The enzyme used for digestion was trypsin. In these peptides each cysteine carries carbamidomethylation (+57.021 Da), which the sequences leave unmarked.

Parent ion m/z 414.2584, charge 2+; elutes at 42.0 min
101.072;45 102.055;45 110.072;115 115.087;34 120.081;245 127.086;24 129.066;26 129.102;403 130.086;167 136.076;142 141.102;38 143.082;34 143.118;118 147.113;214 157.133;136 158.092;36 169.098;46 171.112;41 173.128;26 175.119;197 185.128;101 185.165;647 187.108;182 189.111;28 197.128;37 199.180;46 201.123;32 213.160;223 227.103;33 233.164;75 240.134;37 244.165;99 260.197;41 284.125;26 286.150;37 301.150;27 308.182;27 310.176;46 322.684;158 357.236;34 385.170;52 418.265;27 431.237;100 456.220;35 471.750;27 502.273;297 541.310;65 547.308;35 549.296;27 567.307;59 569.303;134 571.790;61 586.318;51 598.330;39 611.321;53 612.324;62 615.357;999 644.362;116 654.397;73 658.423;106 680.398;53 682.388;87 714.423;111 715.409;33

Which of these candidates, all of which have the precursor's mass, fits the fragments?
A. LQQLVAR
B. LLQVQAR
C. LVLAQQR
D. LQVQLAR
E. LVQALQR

LVLAQQR, option C. How many b and y ions does each candidate match? 2 for A, 2 for B, 7 for C, 2 for D and 5 for E.

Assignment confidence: secure
Peaks accounted for:
101.07	imm. Q
157.13	int. LA-CO
158.09	y1-NH3+
175.12	y1+
185.13	int. LA
185.17	a2+
213.16	b2+
286.15	y2-NH3+
308.18	y5++
431.24	y3+
502.27	y4+
598.33	y5-NH3+
615.36	y5+
714.42	y6+